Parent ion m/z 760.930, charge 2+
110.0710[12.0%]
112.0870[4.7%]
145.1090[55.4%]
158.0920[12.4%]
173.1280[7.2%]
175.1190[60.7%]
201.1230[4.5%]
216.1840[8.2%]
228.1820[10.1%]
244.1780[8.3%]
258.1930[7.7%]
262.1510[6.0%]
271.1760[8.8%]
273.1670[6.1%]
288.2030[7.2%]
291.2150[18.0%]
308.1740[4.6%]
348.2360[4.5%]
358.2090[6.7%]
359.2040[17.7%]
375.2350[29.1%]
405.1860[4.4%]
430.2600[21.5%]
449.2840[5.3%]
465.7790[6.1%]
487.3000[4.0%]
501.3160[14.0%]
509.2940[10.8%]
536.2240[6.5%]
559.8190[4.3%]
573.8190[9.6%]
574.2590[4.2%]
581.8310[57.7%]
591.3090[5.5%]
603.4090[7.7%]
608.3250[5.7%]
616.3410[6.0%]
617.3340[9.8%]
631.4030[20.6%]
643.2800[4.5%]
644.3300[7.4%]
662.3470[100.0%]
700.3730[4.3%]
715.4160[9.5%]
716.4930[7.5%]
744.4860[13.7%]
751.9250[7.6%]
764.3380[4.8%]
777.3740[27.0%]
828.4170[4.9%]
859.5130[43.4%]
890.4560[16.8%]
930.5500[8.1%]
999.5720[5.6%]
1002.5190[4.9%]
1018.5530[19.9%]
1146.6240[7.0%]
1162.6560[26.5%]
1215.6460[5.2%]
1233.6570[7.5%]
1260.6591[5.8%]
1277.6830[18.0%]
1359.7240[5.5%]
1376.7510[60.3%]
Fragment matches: 112.0870 = immonium R-NH3 | 145.1090 = tag ion | 158.0920 = y1-NH3 | 173.1280 = int SL-CO | 175.1190 = y1 | 201.1230 = int SL | 216.1840 = a1 | 244.1780 = b1 | 271.1760 = y2-NH3 | 288.2030 = y2 | 358.2090 = y3-NH3 | 359.2040 = b2 | 375.2350 = y3 | 430.2600 = b5^2+ | 465.7790 = b6^2+ | 501.3160 = int DK[iTRAQ4plex]L | 509.2940 = b7^2+ | 573.8190 = b8^2+ | 581.8310 = y9^2+ | 591.3090 = y5 | 603.4090 = a3 | 608.3250 = b9-H2O^2+ | 616.3410 = int DK[iTRAQ4plex]LD | 617.3340 = b9^2+ | 631.4030 = b3 | 644.3300 = y6-H2O | 662.3470 = y6 | 716.4930 = a4 | 744.4860 = b4 | 751.9250 = precursor-H2O^2+ | 777.3740 = y7 | 859.5130 = b5 | 890.4560 = y8 | 930.5500 = b6 | 999.5720 = b7-H2O | 1146.6240 = b8 | 1162.6560 = y9 | 1215.6460 = b9-H2O | 1233.6570 = b9 | 1260.6591 = y10-NH3 | 1277.6830 = y10
Proposed sequence: [iTRAQ4plex]-VDK[iTRAQ4plex]LDASESLR
Certainty: secure, 99%
Also possible: none
Modified residues: an iTRAQ 4-plex tag on the N-terminus and an iTRAQ 4-plex tag on K3
Residues the ladder does not order: none

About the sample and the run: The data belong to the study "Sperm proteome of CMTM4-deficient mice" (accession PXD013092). The analysed material came from Mus musculus. Sample details: material: sperm; itraq mix: Cmtm4 knockout and wild type. The digestion used trypsin. Instrument | Q Exactive.